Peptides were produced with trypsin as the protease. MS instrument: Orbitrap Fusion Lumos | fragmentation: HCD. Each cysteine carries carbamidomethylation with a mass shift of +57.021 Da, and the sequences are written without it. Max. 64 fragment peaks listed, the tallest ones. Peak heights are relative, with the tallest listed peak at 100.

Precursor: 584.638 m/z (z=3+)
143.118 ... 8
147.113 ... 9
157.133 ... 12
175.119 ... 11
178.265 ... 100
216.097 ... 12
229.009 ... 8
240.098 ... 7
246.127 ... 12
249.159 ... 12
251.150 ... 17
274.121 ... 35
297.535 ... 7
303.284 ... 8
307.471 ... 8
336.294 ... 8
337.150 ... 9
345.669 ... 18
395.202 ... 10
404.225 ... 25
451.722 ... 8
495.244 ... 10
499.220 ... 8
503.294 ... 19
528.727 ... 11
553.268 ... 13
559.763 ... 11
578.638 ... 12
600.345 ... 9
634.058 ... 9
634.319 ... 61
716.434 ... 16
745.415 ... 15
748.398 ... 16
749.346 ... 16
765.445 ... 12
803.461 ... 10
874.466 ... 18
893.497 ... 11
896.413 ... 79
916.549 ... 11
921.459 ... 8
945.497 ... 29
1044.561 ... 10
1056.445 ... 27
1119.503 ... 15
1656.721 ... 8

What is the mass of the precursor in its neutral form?
A neutral mass of 1750.892 Da follows from (m/z − 1.00728) × 3.

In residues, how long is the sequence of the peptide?
Its length is 17 residues.

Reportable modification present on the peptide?
Modifications to report: none.

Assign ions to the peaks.
175.12 [y1] | 240.10 [b2-NH3] | 345.67 [b7-H2O²⁺] | 395.20 [b8-H2O²⁺] | 404.23 [y4] | 495.24 [b10-H2O²⁺] | 503.29 [y5] | 553.27 [b6-H2O] | 559.76 [b11-H2O²⁺] | 578.64 [precursor-H2O³⁺] | 745.42 [y7] | 748.40 [y15²⁺] | 874.47 [y8] | 945.50 [y9] | 1044.56 [y10] | 1119.50 [b11-NH3]

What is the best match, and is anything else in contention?
  QQGSGLHVAEELVSAAR, 99%
Likely interfering peptide: LCFDPNFEK, 2+, precursor 585.27. Ions: 147.11 [y1] | 274.12 [b2] | 634.32 [y5] | 749.35 [y6] | 896.41 [y7] | 1056.45 [y8]